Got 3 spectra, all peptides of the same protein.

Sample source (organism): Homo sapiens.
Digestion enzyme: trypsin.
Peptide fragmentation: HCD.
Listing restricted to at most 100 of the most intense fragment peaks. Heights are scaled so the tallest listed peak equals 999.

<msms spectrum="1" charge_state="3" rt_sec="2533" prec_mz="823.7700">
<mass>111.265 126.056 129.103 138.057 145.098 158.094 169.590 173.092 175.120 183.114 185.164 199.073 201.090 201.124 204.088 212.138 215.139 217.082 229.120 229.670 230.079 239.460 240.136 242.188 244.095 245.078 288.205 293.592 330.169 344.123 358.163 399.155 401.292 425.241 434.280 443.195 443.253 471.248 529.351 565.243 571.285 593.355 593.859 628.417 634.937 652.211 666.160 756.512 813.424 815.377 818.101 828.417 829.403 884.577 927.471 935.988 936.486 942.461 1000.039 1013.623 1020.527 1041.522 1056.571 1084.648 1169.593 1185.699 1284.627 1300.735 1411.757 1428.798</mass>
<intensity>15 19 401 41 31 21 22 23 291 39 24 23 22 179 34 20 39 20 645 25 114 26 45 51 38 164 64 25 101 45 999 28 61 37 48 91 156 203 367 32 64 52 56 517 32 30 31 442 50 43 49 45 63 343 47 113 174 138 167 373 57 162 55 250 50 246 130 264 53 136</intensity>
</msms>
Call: IDEIKNDNVQDTAEQKVQLLR, 99%
Matched peaks: 175.120 (y1), 288.205 (y2), 401.292 (y3), 529.351 (y4), 628.417 (y5), 756.512 (y6), 884.577 (y7), 1013.623 (y8), 1084.648 (y9), 1185.699 (y10), 593.355 (y10++), 1300.735 (y11), 1428.798 (y12), 935.988 (y16++), 1000.039 (y17++), 1056.571 (y18++), 229.120 (b2), 358.163 (b3), 471.248 (b4), 828.417 (b7), 942.461 (b8), 1041.522 (b9), 1169.593 (b10), 1284.627 (b11), 158.094 (y1-NH3), 434.280 (y7-NH3++), 1411.757 (y12-NH3), 927.471 (y16-NH3++), 201.124 (a2), 330.169 (a3), 443.253 (a4), 818.101 (parent-NH3+++), 145.098 (internal TA-CO), 173.092 (internal TA), 199.073 (internal DT-H2O), 201.090 (internal AE), 217.082 (internal DT), 230.079 (internal ND), 242.188 (internal IK), 244.095 (internal QD), 245.078 (internal DE), 344.123 (internal NDN), 443.195 (internal NDNV), 593.859 (y10++ M+1), 936.486 (y16++ M+1)

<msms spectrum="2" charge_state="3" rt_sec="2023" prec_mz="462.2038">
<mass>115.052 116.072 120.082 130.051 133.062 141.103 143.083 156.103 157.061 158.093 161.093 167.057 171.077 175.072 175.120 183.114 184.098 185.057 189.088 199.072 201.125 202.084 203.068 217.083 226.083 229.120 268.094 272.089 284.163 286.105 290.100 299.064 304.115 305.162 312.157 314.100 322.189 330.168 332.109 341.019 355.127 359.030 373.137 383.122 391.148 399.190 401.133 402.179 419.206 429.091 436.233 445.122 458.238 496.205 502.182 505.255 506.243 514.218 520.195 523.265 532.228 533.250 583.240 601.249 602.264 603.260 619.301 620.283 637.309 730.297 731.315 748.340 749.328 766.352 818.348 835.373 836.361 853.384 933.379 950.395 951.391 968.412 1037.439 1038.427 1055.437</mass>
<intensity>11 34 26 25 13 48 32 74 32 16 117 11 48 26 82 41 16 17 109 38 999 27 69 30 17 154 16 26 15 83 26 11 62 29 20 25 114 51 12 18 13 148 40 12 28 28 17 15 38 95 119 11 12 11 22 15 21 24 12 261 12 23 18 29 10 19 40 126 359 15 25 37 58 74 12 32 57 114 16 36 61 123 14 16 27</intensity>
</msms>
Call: DITSDSENSNFR, 99%
Matched peaks: 175.120 (y1), 322.189 (y2), 436.233 (y3), 523.265 (y4), 637.309 (y5), 766.352 (y6), 853.384 (y7), 968.412 (y8), 1055.437 (y9), 229.120 (b2), 330.168 (b3), 532.228 (b5), 158.093 (y1-NH3), 305.162 (y2-NH3), 419.206 (y3-NH3), 505.255 (y4-H2O), 506.243 (y4-NH3), 619.301 (y5-H2O), 620.283 (y5-NH3), 748.340 (y6-H2O), 749.328 (y6-NH3), 835.373 (y7-H2O), 836.361 (y7-NH3), 950.395 (y8-H2O), 951.391 (y8-NH3), 1037.439 (y9-H2O), 1038.427 (y9-NH3), 312.157 (b3-H2O), 399.190 (b4-H2O), 514.218 (b5-H2O), 601.249 (b6-H2O), 730.297 (b7-H2O), 201.125 (a2), 161.093 (internal TS-CO), 171.077 (internal TS-H2O), 175.072 (internal SD-CO), 185.057 (internal SD-H2O), 189.088 (internal TS), 199.072 (internal SE-H2O), 202.084 (internal NS), 203.068 (internal SD), 217.083 (internal SE), 272.089 (internal SDS-H2O), 286.105 (internal TSD-H2O), 290.100 (internal SDS), 304.115 (internal TSD), 314.100 (internal DSE-H2O), 332.109 (internal DSE), 391.148 (internal TSDS), 120.082 (Imm-F)

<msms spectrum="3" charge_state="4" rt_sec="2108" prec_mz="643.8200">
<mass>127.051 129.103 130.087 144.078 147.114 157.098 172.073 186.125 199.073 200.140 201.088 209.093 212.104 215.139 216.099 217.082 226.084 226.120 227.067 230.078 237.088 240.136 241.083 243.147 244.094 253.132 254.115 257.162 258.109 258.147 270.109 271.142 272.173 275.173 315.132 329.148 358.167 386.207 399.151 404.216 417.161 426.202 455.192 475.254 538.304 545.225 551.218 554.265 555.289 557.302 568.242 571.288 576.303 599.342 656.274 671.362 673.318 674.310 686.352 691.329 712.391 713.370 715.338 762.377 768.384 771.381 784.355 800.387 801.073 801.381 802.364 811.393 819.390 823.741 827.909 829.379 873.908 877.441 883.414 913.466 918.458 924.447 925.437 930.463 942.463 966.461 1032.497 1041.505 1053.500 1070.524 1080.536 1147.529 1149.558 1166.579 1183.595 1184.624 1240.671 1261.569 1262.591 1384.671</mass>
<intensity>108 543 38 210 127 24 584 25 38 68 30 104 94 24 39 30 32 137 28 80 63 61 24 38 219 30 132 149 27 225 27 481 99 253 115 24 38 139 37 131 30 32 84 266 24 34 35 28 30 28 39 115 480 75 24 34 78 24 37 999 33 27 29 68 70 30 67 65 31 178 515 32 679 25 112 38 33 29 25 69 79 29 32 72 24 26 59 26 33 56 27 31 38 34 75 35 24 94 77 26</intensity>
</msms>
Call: NGVNEAKIDEIKNDNVQDTAEQK, 99%
Matched peaks: 147.114 (y1), 275.173 (y2), 404.216 (y3), 475.254 (y4), 576.303 (y5), 691.329 (y6), 819.390 (y7), 918.458 (y8), 1032.497 (y9), 1147.529 (y10), 1261.569 (y11), 873.908 (y15++), 930.463 (y16++), 801.073 (y21+++), 172.073 (b2), 271.142 (b3), 713.370 (b7), 1070.524 (b10), 1183.595 (b11), 827.909 (b15++), 877.441 (b16++), 1149.558 (b21++), 129.103 (y1-H2O), 130.087 (y1-NH3), 257.162 (y2-H2O), 258.147 (y2-NH3), 386.207 (y3-H2O), 673.318 (y6-H2O), 674.310 (y6-NH3), 801.381 (y7-H2O), 802.364 (y7-NH3), 253.132 (b3-H2O), 254.115 (b3-NH3), 568.242 (b6-NH3), 924.447 (b9-NH3), 1053.500 (b10-NH3), 1166.579 (b11-NH3), 762.377 (b14-NH3++), 144.078 (a2), 243.147 (a3), 157.098 (internal GV), 199.073 (internal DT-H2O), 200.140 (internal AK), 201.088 (internal EA), 216.099 (internal NE-CO), 217.082 (internal DT), 226.084 (internal NE-H2O), 230.078 (internal ND), 244.094 (internal NE), 258.109 (internal EQ), 315.132 (internal NEA), 329.148 (internal DNV), 417.161 (internal DTAE)

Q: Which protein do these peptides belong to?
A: Tumor necrosis factor receptor superfamily member 6 (FAS, P25445).

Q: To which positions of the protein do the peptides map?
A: NGVNEAKIDEIKNDNVQDTAEQK (252-274), IDEIKNDNVQDTAEQKVQLLR (259-279), DITSDSENSNFR (317-328).

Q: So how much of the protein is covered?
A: 40 of 335 residues covered (12%).